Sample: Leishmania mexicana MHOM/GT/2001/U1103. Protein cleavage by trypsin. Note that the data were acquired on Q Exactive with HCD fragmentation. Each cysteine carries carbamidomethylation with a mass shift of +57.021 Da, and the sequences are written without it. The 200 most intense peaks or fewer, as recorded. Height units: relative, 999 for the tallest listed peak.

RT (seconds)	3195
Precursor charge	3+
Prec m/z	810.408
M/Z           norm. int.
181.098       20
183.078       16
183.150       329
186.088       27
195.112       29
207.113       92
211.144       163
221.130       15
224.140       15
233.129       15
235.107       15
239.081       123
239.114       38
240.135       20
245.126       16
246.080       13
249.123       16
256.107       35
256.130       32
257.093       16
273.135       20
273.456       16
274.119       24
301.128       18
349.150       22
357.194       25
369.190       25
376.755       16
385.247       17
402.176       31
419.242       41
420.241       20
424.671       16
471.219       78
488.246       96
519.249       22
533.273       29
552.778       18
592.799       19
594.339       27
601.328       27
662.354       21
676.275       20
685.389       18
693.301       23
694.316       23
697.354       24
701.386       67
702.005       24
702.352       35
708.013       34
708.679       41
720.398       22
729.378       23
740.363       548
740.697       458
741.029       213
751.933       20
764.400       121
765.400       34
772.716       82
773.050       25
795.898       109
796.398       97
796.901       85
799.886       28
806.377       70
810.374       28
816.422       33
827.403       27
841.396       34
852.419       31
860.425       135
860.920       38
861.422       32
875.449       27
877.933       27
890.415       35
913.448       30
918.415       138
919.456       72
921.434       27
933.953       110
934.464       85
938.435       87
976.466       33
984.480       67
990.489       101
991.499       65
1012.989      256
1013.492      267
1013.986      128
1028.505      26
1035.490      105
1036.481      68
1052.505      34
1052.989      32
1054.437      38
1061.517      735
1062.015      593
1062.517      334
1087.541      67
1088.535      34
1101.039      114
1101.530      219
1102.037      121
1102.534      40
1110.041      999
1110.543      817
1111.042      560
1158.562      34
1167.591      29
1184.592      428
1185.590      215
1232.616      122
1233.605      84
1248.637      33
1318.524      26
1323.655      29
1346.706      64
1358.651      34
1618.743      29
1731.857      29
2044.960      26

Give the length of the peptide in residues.
Residues: 21.

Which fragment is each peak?
  183.15 a2
  195.11 internal-PP
  211.14 b2
  221.13 internal-TF-CO
  249.12 internal-TF
  256.13 internal-PGT
  471.22 y4-NH3
  488.25 y4
  592.80 y10^2
  601.33 y5
  697.35 internal-PPPEYL
  708.01 y18^3
  740.36 y19^3
  740.70 y19^3 iso1
  741.03 y19^3 iso2
  764.40 y6
  765.40 y6 iso1
  772.72 y20^3
  773.05 y20^3 iso1
  795.90 y13^2
  796.40 y13^2 iso1
  796.90 y13^2 iso2
  860.43 y14^2
  860.92 y14^2 iso1
  861.42 y14^2 iso2
  933.95 y15^2
  984.48 y16^2
  990.49 y8
  991.50 y8 iso1
  1012.99 y17^2
  1013.49 y17^2 iso1
  1013.99 y17^2 iso2
  1052.51 y18-H2O^2
  1061.52 y18^2
  1062.02 y18^2 iso1
  1062.52 y18^2 iso2
  1087.54 y9
  1088.54 y9 iso1
  1101.04 y19-H2O^2
  1101.53 y19-NH3^2
  1102.04 y19-NH3^2 iso1
  1102.53 y19-NH3^2 iso2
  1110.04 y19^2
  1110.54 y19^2 iso1
  1111.04 y19^2 iso2
  1158.56 y20^2
  1184.59 y10
  1185.59 y10 iso1

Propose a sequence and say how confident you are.
LPPPGTFESYRPPPEYLPSER
Reliability: very high